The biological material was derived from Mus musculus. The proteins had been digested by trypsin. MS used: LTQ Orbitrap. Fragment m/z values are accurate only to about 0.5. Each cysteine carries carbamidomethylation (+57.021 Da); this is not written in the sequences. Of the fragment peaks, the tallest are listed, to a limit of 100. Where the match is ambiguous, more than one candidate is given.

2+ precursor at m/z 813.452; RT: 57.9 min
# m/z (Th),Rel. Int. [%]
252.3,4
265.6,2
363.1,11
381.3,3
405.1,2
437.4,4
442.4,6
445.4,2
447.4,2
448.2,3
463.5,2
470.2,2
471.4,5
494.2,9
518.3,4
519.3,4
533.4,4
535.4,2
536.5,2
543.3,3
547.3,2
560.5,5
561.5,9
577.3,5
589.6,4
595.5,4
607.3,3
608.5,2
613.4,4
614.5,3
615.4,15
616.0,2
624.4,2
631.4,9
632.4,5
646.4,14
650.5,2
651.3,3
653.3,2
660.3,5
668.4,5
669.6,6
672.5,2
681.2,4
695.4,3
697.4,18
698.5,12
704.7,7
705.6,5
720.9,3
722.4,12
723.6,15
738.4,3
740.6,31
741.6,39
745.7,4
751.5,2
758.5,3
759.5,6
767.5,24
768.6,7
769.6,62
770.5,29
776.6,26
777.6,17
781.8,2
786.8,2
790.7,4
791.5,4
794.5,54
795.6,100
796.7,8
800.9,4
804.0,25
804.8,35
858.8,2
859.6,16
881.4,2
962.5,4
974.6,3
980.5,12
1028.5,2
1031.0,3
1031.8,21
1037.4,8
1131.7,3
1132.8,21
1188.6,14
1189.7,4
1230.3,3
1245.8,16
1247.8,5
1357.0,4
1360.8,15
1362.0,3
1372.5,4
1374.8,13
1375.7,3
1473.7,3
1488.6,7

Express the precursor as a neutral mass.
Neutral mass = 2 × (m/z − 1.00728) = 1624.889 Da.

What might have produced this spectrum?
HNELTGDNVGPLILK[+6.0201] - 99%

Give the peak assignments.
363.1 b3-H2O | 381.3 b3 | 494.2 b4 | 577.3 b5-H2O | 589.6 y5 | 624.4 a6 | 646.4 y6 | 767.5 b7 | 768.6 b7 13C | 804.8 p-H2O++ | 859.6 y8 | 881.4 b8 | 962.5 b9-H2O | 974.6 y9 | 980.5 b9 | 1031.8 y10 | 1037.4 b10 | 1132.8 y11 | 1245.8 y12 | 1247.8 b12 | 1360.8 b13 | 1374.8 y13 | 1375.7 y13 13C | 1473.7 b14

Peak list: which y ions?
y5, y6, y8, y9, y10, y11, y12 and y13.

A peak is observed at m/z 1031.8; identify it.
The peak at m/z 1031.8 is assigned to y10, which represents the last 10 residues (GDNVGPLILK), charge 1+.

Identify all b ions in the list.
b3, b4, b7, b8, b9, b10, b12, b13 and b14.